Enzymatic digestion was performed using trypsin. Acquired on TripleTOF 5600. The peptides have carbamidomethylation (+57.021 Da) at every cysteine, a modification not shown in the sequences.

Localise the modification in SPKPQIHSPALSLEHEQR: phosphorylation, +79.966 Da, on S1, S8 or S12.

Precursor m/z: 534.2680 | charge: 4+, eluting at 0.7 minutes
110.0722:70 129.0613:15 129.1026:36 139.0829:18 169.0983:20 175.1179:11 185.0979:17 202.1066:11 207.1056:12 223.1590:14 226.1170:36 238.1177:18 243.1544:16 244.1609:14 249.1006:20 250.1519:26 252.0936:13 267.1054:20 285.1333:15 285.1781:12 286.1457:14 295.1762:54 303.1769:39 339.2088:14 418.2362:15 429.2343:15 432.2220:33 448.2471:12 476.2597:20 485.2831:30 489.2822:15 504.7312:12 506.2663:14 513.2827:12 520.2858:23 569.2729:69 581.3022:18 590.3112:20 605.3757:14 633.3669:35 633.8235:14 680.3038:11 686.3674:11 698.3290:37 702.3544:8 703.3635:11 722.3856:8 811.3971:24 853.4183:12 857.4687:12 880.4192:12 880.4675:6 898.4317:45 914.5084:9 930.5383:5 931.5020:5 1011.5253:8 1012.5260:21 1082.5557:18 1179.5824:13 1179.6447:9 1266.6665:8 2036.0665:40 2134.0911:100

The signal assigned to y11++ at 633.8235, y12++ at 702.3544 and y11 at 1266.6665 is compatible with S1 and not with S8. y10++ at 590.3112, y7 at 898.4317 and y9 at 1082.5557 will fit S1 but will not fit S12. The site is S1: S[Phospho]PKPQIHSPALSLEHEQR.

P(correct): 0.99
Assigned peaks: imm H 110.0722, y4 569.2729, b3-H3PO4 295.1762, y7 898.4317, y2 303.1769, y5 698.3290, internal PQ 226.1170, b6-H3PO4 633.3669, y3 432.2220, y6 811.3971, b5-H3PO4 520.2858, internal PA 169.0983, internal PQIH 476.2597, y10++ 590.3112, y9 1082.5557, y15+++ 581.3022, b8-H3PO4++ 429.2343, y11++ 633.8235, y2-NH3 286.1457, y8++ 506.2663, b10-H3PO4++ 513.2827, b8-H3PO4 857.4687, y7-H2O 880.4192, y1 175.1179, y5-H2O 680.3038, y12++ 702.3544, y8 1011.5253, y11 1266.6665